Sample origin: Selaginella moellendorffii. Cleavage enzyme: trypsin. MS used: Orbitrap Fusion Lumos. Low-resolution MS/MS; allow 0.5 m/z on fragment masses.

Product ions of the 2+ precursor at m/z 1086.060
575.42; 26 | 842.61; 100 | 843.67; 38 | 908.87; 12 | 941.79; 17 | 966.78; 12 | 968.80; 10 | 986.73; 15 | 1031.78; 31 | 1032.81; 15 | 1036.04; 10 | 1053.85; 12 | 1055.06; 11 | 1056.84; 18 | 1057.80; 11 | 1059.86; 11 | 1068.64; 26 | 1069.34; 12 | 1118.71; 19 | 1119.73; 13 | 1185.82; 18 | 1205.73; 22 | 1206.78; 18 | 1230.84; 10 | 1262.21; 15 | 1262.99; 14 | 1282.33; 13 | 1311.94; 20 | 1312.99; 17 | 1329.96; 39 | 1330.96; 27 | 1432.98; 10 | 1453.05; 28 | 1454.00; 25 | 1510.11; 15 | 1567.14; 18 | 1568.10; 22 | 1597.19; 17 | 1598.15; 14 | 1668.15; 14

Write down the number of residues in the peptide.
Length: 21 residues.

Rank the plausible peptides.
VSAVFTGGPGLEDVPGIWVDR
Match confidence: 99%

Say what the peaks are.
575.42 → y4
842.61 → y7
843.67 → y7 isotope
941.79 → y8
968.80 → b11-H2O
986.73 → b11
1056.84 → y9
1057.80 → y9 isotope
1185.82 → y10
1230.84 → b13
1311.94 → b14-H2O
1312.99 → b14-H2O isotope
1329.96 → b14
1330.96 → b14 isotope
1453.05 → y13
1454.00 → y13 isotope
1510.11 → y14
1567.14 → y15
1568.10 → y15 isotope
1597.19 → b17
1598.15 → b17 isotope
1668.15 → y16

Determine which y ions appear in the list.
y4, y7, y8, y9, y10, y13, y14, y15 and y16.